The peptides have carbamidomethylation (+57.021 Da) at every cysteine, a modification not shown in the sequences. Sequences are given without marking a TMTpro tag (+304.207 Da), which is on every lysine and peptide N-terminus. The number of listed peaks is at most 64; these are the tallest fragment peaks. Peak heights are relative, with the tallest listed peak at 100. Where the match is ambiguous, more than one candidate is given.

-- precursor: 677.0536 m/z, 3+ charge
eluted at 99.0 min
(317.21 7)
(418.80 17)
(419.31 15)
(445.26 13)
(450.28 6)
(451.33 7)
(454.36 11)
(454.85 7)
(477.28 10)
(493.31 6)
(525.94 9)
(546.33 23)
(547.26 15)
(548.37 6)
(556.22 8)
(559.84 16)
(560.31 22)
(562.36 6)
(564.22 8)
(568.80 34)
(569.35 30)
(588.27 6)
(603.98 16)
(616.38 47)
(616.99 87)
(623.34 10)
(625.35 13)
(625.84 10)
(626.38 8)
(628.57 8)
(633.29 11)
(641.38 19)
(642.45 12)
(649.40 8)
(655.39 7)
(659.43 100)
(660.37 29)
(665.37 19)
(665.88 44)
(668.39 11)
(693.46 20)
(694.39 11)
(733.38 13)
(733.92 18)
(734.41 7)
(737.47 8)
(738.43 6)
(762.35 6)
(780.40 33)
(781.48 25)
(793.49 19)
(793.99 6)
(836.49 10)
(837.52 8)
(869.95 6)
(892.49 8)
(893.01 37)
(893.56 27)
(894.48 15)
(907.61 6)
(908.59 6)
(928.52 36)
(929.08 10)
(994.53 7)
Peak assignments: 616.38 -> b9-18^2+ | 568.80 -> b8^2+ | 780.40 -> y7 | 893.56 -> y8 | 546.33 -> y5 | 693.46 -> y6 | 559.84 -> b8-18^2+ | 894.48 -> y8 isotope | 445.26 -> y4 | 625.35 -> b9^2+ | 694.39 -> y6 isotope | 836.49 -> b5 | 737.47 -> b4 | 892.49 -> b14^2+ | 317.21 -> y3 | 994.53 -> y9 | 907.61 -> b6 | 762.35 -> y7-18
Proposed peptide: TFLAVAQTLSFTQAAR
Estimated probability: 90%
PTMs: only the fixed ones; Intensity explained: 28%; Backbone bonds with an ion: 11 of 15; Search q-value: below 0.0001; Neutral mass: 2028.139 Da; Order not fixed by the main ion series: T1-A4, A15-R16

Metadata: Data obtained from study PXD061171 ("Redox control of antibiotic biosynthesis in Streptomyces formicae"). The biological material was derived from Streptomyces formicae. Recorded for this sample: material: whole-cell biomass; medium: SFM agar; time: 5 days growth. Digestion protease: trypsin. The measurements used Orbitrap Eclipse as the mass spectrometer and CID for fragmentation. Fragment m/z values are accurate only to about 0.5.